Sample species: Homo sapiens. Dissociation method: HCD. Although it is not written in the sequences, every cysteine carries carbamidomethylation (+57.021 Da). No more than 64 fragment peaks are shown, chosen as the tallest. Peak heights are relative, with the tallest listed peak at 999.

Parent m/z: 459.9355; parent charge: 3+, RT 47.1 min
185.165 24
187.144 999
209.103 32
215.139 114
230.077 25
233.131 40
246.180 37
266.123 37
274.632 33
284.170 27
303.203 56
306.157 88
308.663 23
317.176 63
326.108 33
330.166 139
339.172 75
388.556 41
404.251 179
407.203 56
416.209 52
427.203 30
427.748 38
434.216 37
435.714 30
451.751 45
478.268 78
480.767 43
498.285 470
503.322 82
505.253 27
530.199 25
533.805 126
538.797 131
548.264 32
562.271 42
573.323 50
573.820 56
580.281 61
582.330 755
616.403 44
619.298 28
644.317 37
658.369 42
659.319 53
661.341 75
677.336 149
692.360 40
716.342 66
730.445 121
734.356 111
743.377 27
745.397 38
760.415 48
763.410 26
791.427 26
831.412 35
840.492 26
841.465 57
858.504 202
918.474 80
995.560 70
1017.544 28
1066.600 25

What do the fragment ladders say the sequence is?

Precursor m/z 459.9355 at 3+ works out to 1376.785 Da neutral mass.

y ions read from the C-terminal end; the starting point is water plus a proton (19.018):
y2 246.180: +227.162 = a gap that fits K + V (order open)
y3 303.203: +57.023 = G
y4 404.251: +101.048 = T
y5 503.322: +99.071 = V
y6 616.403: +113.081 = L/I
y7 730.445: +114.042 = N
y8 858.504: +128.059 = Q
y9 995.560: +137.056 = H
y10 1066.600: +71.040 = A
Final y -> MH+: 311.19 = a gap (residues unknown)

These singly charged ions give only part of the sequence: [gap 311.19]AHQNLVTG[gap 227.162]. Each L may be isoleucine.

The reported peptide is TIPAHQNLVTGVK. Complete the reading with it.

311.19 Da is TIP, whose residues add up to 311.185.
227.162 Da is VK, whose residues add up to 227.163.
Its calculated mass is 1376.778 Da, and the precursor gives 1376.785.

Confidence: 99%
Assignments:
mz,ion
187.14,a(2)
582.33,y(11)^2
498.29,y(9)^2
858.50,y(8)
404.25,y(4)
533.81,y(10)^2
730.45,y(7)
215.14,b(2)
306.16,internal-PAH
503.32,y(5)
661.34,internal-PAHQNL
995.56,y(9)
573.82,y(11)-NH3^2
303.20,y(3)
573.32,y(11)-H2O^2
616.40,y(6)
388.56,y(11)^3
434.22,internal-PAHQ
246.18,y(2)
266.12,internal-HQ
209.10,internal-AH
840.49,y(8)-H2O
1066.60,y(10)